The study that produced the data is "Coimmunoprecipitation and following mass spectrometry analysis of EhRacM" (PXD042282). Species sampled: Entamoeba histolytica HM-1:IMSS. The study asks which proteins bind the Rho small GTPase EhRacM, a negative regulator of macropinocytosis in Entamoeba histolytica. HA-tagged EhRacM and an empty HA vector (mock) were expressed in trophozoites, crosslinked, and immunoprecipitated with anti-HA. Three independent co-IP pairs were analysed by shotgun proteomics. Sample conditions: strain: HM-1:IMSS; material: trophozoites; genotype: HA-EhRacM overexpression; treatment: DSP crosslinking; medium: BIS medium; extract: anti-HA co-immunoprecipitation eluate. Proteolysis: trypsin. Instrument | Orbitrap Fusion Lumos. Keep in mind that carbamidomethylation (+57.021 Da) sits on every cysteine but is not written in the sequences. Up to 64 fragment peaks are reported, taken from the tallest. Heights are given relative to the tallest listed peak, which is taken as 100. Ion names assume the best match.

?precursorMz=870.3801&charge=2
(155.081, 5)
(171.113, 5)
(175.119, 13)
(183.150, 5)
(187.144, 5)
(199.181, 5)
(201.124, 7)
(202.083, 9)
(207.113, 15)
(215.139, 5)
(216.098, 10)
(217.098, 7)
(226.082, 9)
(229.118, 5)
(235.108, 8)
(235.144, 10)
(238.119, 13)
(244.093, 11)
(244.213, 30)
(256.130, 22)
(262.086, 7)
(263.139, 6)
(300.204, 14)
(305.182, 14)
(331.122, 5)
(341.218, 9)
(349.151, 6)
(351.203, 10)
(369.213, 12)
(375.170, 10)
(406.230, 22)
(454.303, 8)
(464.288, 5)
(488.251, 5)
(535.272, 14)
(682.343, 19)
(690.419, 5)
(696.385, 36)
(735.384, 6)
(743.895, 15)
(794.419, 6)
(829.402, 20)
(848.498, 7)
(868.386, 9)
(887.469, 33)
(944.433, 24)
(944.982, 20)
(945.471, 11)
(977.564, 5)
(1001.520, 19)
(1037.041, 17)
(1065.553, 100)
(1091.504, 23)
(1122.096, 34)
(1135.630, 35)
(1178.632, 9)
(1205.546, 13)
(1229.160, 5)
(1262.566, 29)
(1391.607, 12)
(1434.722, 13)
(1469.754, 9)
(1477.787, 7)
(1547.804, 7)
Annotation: 305.182: y3 +SAK | 406.230: y4 +T | 535.272: y5 +E | 682.343: y6 +F | 829.402: y7 +F | 944.433: y8 +D | 1091.504: y9 +F | 1205.546: y10 +N | 1262.566: y11 +G | 1391.607: y12 +E | 235.108: b2 +FS | 349.151: b3 +N | 201.124: y2-17 | 217.098: b2-18 | 207.113: a2 | 331.122: int SNE
Hits: {"FSNEGNFDFFETSAK": 0.99}
Modified residues: none
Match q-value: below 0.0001